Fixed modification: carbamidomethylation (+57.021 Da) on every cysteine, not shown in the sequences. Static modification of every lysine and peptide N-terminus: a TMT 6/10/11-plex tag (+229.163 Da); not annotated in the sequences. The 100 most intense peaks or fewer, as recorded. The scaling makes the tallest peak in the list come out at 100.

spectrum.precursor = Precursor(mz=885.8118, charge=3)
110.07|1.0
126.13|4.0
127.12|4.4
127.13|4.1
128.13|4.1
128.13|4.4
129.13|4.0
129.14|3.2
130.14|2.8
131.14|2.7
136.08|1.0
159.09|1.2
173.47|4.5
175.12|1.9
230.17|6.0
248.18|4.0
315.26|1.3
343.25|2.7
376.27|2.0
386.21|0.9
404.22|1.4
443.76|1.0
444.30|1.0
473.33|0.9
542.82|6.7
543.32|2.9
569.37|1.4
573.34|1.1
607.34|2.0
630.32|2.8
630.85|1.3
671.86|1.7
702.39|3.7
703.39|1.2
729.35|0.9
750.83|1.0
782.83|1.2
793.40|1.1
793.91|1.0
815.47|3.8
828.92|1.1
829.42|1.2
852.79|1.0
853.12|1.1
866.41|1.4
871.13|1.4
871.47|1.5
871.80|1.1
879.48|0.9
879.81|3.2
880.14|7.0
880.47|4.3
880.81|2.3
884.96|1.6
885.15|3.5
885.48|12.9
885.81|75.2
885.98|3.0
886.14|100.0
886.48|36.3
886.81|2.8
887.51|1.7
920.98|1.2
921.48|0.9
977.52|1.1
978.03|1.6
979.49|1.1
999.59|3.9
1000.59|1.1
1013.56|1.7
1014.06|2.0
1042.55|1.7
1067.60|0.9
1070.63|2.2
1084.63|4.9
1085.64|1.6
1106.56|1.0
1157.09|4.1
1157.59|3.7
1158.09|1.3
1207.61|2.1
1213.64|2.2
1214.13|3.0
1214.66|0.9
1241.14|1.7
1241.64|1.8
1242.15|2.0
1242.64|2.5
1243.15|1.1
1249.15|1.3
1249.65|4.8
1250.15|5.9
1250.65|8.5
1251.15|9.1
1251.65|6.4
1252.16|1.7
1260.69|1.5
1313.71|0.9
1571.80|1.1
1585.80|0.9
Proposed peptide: LTEELALANEEEPKPEQTR (prob. 99%)
Mods: only the fixed ones | Calculated mass: 2654.4169 Da | Matched intensity: 76% | Bonds covered: 13 of 18 | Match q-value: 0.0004 | Source protein: Altered inheritance of mitochondria protein 21 (CTHT_0042770, G0SAM1)
Annotated peaks: y1 = 175.12 | y3 = 404.22 | y5 = 630.32 | y7 = 1084.63 | y7 2+ = 542.82 | y8 2+ = 607.34 | y9 2+ = 671.86 | y11 = 1585.80 | y11 2+ = 793.40 | y12 2+ = 828.92 | y14 2+ = 920.98 | y15 2+ = 977.52 | y17 2+ = 1106.56 | y18 2+ = 1157.09 | b1 = 343.25 | b2 = 444.30 | b3 = 573.34 | b4 = 702.39 | b5 = 815.47 | b7 = 999.59 | b8 = 1070.63 | b10 = 1313.71 | b12 = 1571.80 | b14 2+ = 1013.56 | y3-H2O = 386.21 | y7-NH3 = 1067.60 | a1 = 315.26 | p-H2O 3+ = 879.81 | p-NH3 3+ = 880.14 | p 3+ = 885.81 | cleaved tag = 230.17 | reporter ion = 126.13 | reporter ion = 127.12 | reporter ion = 127.13 | reporter ion = 128.13 | reporter ion = 128.13 | reporter ion = 129.13 | reporter ion = 129.14 | reporter ion = 130.14 | reporter ion = 131.14 | y7 2+ isotope = 543.32 | b4 isotope = 703.39 | y11 2+ isotope = 793.91 | y12 2+ isotope = 829.42 | p-NH3 3+ isotope = 880.47 | p-NH3 3+ 2nd isotope = 880.81 | p 3+ isotope = 886.14 | p 3+ 2nd isotope = 886.48 | p 3+ 3rd isotope = 886.81 | y14 2+ isotope = 921.48 | y15 2+ isotope = 978.03 | b7 isotope = 1000.59 | b14 2+ isotope = 1014.06 | y7 isotope = 1085.64 | y18 2+ isotope = 1157.59 | y18 2+ 2nd isotope = 1158.09

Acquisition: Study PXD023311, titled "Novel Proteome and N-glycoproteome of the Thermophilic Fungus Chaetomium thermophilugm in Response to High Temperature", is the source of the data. Species: Thermochaetoides thermophila. The sample: strain: CGMCC 3.17990; material: mycelium; medium: CCM medium; time: 3 days growth; temperature: 30, 50 and 55 °C mixed in one TMT set; fraction: 2. The peptides result from digestion with trypsin. Data were collected with HCD fragmentation on Q Exactive Plus.